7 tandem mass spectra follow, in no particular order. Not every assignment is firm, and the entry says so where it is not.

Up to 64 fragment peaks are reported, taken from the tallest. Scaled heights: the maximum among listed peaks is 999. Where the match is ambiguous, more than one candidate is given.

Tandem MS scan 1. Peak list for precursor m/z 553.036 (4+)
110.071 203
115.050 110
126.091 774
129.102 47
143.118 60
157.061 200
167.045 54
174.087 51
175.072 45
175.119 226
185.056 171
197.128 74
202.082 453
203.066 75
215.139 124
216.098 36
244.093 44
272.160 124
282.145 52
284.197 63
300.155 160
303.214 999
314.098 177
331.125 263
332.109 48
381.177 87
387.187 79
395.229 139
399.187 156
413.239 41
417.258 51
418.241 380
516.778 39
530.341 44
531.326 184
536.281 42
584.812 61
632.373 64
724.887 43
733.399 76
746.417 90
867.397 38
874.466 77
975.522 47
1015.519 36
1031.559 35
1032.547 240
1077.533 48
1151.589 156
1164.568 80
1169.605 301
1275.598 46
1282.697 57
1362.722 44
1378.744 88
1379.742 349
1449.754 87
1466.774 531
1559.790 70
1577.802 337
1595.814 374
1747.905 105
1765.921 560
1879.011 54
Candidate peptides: no confident match

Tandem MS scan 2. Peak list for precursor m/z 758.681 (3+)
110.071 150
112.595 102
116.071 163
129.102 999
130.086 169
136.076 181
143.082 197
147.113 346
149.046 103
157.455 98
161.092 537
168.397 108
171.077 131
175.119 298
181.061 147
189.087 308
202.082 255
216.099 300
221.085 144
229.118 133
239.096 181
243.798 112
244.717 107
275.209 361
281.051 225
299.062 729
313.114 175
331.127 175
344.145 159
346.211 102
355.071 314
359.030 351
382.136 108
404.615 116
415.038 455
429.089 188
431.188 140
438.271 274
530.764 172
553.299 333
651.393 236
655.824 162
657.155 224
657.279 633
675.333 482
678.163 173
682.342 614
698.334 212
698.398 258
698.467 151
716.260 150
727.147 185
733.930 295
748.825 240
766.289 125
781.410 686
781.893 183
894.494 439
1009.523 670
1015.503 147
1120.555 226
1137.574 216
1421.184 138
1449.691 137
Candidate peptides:
  TSQNSELN(+0.98)NM(+15.99)QDLVEDYKK picked at isotope +1 - low, 45%
  TSQNSELNN(+0.98)M(+15.99)QDLVEDYKK picked at isotope +1 - very low, 30%
Assigned peaks (top candidate): 129.102 -> y1-H2O, 781.410 -> y6, 1009.523 -> y8, 682.342 -> y5, 161.092 -> a2, 894.494 -> y7, 275.209 -> y2, 147.113 -> y1, 553.299 -> y4, 189.087 -> b2, 438.271 -> y3, 1120.555 -> y9-NH3, 1137.574 -> y9, 136.076 -> immonium Y, 331.127 -> int NSE, 313.114 -> int NSE-H2O, 130.086 -> y1-NH3, 344.145 -> int VED, 431.188 -> b4, 1449.691 -> y12-CH4SO, 171.077 -> b2-H2O

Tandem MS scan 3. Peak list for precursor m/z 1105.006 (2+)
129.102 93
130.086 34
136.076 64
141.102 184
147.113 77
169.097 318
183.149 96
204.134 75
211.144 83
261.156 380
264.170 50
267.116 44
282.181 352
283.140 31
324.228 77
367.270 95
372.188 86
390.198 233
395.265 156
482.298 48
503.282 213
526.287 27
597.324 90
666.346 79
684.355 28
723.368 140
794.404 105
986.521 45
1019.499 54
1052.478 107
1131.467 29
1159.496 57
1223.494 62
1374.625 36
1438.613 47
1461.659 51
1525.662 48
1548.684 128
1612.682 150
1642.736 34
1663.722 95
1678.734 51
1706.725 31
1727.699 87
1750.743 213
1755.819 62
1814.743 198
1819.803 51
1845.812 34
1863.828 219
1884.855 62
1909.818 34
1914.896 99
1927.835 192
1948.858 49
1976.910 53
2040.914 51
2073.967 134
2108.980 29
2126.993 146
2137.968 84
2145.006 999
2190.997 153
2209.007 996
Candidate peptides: unknown

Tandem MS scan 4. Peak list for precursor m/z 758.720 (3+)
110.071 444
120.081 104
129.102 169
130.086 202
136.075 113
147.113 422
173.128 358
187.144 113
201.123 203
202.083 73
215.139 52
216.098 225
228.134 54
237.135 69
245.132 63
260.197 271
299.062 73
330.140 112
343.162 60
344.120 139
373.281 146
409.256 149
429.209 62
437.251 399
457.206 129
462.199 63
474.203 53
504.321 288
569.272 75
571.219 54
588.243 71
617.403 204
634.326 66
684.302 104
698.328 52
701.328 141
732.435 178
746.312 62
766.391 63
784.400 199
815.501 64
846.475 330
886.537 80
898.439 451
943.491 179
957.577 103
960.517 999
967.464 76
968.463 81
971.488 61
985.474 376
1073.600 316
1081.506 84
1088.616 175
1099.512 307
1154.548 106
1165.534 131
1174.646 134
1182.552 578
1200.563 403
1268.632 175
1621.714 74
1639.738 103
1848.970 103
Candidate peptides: none found

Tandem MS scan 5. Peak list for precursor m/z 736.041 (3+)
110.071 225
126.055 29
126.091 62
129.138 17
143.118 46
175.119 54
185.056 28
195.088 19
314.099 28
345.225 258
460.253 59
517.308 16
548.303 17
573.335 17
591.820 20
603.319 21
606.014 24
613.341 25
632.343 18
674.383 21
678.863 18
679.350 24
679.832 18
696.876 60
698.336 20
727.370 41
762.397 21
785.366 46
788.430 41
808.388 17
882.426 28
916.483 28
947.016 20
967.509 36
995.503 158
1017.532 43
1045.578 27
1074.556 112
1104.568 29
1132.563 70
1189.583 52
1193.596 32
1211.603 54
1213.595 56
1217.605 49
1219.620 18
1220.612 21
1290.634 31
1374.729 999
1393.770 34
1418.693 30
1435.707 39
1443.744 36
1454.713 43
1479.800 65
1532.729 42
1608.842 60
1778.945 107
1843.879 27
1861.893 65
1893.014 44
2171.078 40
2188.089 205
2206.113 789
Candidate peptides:
  LCKIHQ[+0.9840]PENPQ[+0.9840]HFACLLGR - very low, 20%
  LCKIHQ[+0.9840]PENPQHFACLLGR picked at isotope +1 - very low, 5%
  LCKIHQ[+0.9840]PEN[+0.9840]PQHFACLLGR - very low, 5%
Assigned peaks (top candidate): 345.225 -> y3, 110.071 -> immonium H, 995.503 -> y17 2+, 175.119 -> y1, 916.483 -> y8, 1843.879 -> b16-H2O, 762.397 -> y7-NH3, 698.336 -> y18 3+

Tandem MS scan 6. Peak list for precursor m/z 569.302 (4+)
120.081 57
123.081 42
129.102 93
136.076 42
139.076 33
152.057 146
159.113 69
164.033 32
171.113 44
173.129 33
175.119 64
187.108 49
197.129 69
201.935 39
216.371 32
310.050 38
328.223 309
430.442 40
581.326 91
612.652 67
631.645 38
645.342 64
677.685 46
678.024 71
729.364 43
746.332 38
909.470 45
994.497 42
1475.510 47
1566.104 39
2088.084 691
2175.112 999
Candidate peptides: unidentified

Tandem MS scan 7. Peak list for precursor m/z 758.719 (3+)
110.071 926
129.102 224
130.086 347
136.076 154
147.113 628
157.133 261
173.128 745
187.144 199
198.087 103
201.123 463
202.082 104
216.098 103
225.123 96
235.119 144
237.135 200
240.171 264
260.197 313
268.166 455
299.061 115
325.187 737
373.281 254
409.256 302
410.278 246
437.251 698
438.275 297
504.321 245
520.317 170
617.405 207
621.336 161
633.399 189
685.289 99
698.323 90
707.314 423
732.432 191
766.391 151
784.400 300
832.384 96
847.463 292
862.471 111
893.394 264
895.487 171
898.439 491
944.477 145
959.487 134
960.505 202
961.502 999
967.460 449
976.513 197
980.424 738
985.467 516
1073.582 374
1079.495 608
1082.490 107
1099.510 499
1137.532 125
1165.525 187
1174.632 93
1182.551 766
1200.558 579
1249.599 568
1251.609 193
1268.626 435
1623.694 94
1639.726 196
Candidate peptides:
  VHSIEYENETLNLENTKLK - moderate, 80%
Assigned peaks: 110.071 -> immonium H, 437.251 -> b4, 147.113 -> y1, 130.086 -> y1-NH3, 260.197 -> y2, 409.256 -> a4, 129.102 -> y1-H2O, 237.135 -> b2, 136.076 -> immonium Y

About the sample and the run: The sample was sourced from Homo sapiens. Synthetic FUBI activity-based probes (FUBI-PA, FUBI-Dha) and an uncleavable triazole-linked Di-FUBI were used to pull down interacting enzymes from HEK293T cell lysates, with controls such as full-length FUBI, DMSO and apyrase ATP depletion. Cleaved with trypsin. Instrument of acquisition: Orbitrap Exploris 480. Charge deconvolution was applied to those fragments whose charge was readable.